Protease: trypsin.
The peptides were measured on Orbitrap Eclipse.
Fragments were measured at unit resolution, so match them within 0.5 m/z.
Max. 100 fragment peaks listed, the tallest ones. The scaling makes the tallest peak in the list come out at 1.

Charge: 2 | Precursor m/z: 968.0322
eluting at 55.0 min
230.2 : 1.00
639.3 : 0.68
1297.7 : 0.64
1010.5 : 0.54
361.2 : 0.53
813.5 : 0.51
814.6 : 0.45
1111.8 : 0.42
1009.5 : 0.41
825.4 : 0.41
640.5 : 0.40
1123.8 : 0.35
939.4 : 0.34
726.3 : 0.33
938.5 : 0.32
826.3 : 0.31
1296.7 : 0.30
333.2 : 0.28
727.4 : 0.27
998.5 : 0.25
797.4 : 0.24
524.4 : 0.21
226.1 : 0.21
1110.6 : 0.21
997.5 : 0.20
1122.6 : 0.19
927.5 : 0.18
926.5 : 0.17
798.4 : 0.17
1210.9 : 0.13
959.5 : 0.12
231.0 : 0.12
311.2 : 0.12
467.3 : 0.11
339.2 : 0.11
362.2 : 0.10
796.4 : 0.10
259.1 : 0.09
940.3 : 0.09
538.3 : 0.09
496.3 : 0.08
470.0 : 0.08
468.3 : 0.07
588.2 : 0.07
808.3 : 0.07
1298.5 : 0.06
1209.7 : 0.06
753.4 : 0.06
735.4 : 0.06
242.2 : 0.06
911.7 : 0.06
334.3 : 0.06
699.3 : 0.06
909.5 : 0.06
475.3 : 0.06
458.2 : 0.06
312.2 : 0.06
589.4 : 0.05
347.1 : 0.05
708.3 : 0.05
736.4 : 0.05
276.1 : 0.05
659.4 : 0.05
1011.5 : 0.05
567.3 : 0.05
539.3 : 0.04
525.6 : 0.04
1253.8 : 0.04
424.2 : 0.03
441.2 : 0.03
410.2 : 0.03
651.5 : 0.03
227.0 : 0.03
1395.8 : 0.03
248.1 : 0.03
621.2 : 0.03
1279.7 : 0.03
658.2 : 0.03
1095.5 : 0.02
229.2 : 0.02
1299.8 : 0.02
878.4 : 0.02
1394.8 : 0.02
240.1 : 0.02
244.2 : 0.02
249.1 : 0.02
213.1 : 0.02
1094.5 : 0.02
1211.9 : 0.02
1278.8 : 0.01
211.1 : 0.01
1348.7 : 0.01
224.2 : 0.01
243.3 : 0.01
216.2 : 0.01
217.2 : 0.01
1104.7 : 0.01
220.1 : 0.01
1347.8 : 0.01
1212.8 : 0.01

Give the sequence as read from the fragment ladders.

The precursor sits at m/z 968.0322 with charge 2+, so the neutral mass is 1934.050 Da.

y ions, from the C-terminus, starting at water plus a proton (19.018):
y2 276.1: +257.1 = a gap that fits A + W, or C(+57.02) + P, or E + Q, or R + T (order open)
y3 347.1: +71.0 = A
y4 475.3: +128.2 = Q
y5 588.2: +112.9 = L/I
y6 659.4: +71.2 = A
y8 813.5: +154.1 = a gap that fits G + P (order open)
y9 926.5: +113.0 = L/I
y10 997.5: +71.0 = A
y11 1110.6: +113.1 = L/I
y12 1209.7: +99.1 = V
y13 1296.7: +87.0 = S
From: last y ion; to: whole peptide (MH+); difference: 638.4 = an unread stretch

b series, N-terminal residue first, counted from a proton (1.007):
b1 361.2: +360.2 = M with the terminal +229.16
b2 524.4: +163.2 = Y
b3 639.3: +114.9 = D
b4 726.3: +87.0 = S
b5 825.4: +99.1 = V
b6 938.5: +113.1 = L/I
b7 1009.5: +71.0 = A
b8 1122.6: +113.1 = L/I
b(n) 1347.8: +225.2 = a gap that fits P + Q (order open)

Putting the steps together: [TMT6plex]-MYDSVLAL{154.1}ALQA{257.1}. This is not a full sequence. I and L are not distinguished.

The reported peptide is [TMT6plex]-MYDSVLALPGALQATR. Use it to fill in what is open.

PG accounts for the 154.1 gap (calc. 154.074).
TR accounts for the 257.1 gap (calc. 257.149).
The whole peptide comes to 1934.050 Da, against 1934.050 measured.

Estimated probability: 0.99
Assigned peaks: y2 276.1 | y3 347.1 | y4 475.3 | y5 588.2 | y6 659.4 | y8 813.5 | y9 926.5 | y10 997.5 | y11 1110.6 | y12 1209.7 | y13 1296.7 | b1 361.2 | b2 524.4 | b3 639.3 | b4 726.3 | b5 825.4 | b6 938.5 | b7 1009.5 | b8 1122.6 | b11 1347.8 | y2-NH3 259.1 | y4-NH3 458.2 | y7-NH3 699.3 | y8-NH3 796.4 | y9-NH3 909.5 | y13-H2O 1278.8 | y13-NH3 1279.7 | b3-H2O 621.2 | b4-H2O 708.3 | b5-NH3 808.3 | a1 333.2 | a2 496.3 | a5 797.4 | b1 isotope 362.2 | b2 isotope 525.6